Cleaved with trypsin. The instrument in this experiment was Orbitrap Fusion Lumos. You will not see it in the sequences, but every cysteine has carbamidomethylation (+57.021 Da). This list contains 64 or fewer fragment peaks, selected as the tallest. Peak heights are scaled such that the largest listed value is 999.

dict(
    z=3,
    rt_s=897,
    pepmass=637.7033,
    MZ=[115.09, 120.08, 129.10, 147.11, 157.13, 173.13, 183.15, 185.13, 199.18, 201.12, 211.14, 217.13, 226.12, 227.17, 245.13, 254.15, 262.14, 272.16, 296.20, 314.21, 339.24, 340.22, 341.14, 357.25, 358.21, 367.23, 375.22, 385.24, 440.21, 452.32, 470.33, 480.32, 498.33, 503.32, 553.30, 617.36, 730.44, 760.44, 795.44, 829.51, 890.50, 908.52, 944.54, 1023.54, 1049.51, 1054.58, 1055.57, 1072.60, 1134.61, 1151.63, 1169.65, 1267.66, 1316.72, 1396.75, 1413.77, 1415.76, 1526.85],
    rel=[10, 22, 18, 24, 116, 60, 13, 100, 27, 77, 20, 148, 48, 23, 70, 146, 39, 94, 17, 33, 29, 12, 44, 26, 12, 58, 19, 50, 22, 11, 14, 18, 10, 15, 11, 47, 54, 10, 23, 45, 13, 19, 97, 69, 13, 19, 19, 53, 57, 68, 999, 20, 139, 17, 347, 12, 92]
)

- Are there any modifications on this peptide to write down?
  No, none to report.

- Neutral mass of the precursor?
  1910.088 Da, obtained as 3 × (m/z − 1.00728).

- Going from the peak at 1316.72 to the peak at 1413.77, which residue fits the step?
  The difference is 97.05, which corresponds to proline (P), residue mass 97.05.

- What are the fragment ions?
  147.11 (y1), 262.14 (y2), 375.22 (y3), 503.32 (y4), 617.36 (y5), 730.44 (y6), 829.51 (y7), 944.54 (y8), 1072.60 (y9), 1169.65 (y10), 1316.72 (y11), 1413.77 (y12), 1526.85 (y13), 185.13 (b2), 272.16 (b3), 385.24 (b4), 498.33 (b5), 129.10 (y1-18), 1054.58 (y9-18), 1055.57 (y9-17), 1151.63 (y10-18), 1396.75 (y12-17), 890.50 (y16-18(2+)), 254.15 (b3-18), 367.23 (b4-18), 480.32 (b5-18), 157.13 (a2), 357.25 (a4), 470.33 (a5), 173.13 (int(SL-28)), 183.15 (int(LP-28)), 199.18 (int(LL-28)), 201.12 (int(SL)), 211.14 (int(LP)), 217.13 (int(PF-28)), 226.12 (int(PQ)), 227.17 (int(LL)), 245.13 (int(PF)), 296.20 (int(SLL-18)), 314.21 (int(SLL)), 341.14 (int(PQD)), 358.21 (int(LPF)), 440.21 (int(PQDV)), 553.30 (int(PQDVI)), 120.08 (immonium F)

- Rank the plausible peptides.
  LASLLPFPQDVINKLDK [99%]

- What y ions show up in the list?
  y1, y2, y3, y4, y5, y6, y7, y8, y9, y10, y11, y12 and y13.

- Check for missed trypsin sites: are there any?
  1 found, after K14.

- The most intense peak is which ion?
  The peak at m/z 1169.65 belongs to y10, i.e. the last 10 residues (PQDVINKLDK), charge 1+.

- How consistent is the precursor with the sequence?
  The deviation from the calculated m/z of 637.7032 is +0.2 ppm.